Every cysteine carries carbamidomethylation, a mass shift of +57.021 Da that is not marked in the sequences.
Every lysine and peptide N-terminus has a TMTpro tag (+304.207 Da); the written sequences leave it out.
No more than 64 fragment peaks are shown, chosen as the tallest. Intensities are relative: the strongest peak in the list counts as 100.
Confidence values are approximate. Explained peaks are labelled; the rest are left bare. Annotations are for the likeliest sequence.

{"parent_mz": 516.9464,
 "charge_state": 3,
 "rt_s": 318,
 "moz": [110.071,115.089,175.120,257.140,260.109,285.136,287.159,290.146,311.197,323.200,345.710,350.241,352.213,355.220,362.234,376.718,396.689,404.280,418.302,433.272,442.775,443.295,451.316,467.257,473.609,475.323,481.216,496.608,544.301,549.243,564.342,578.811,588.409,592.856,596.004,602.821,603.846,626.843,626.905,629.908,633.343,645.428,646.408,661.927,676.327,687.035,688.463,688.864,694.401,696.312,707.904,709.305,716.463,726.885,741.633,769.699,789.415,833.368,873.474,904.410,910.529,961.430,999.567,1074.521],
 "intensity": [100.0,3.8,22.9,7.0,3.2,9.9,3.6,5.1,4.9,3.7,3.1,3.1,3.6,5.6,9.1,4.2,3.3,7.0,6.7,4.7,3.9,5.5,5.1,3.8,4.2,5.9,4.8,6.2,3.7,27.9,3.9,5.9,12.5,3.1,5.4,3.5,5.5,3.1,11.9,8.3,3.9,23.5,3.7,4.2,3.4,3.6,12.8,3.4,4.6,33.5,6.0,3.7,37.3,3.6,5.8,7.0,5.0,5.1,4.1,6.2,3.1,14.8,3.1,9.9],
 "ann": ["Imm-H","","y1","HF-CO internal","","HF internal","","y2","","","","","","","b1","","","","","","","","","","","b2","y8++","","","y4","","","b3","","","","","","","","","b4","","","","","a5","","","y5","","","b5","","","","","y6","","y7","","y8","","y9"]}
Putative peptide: GLLGAHFVCDR
P(correct): 99%
PTMs: only the fixed ones
Chemical formula: C62[13C]7H110N18[15N]2O18S
Calculated mass: 1547.8203 Da
Precursor error: -1.9 ppm
Source protein: Cytochrome b-c1 complex subunit 1, mitochondrial (UQCRC1, P31930)
Protein positions: 352-362
Organism: Homo sapiens
Specificity: one end was not made by the enzyme
Residues whose order the peaks leave open: V8-C9

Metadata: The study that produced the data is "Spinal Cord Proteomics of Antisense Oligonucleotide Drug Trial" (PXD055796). The sample is from Homo sapiens. Peptides were produced with trypsin as the protease. Acquisition details: instrument Orbitrap Astral, fragmentation HCD.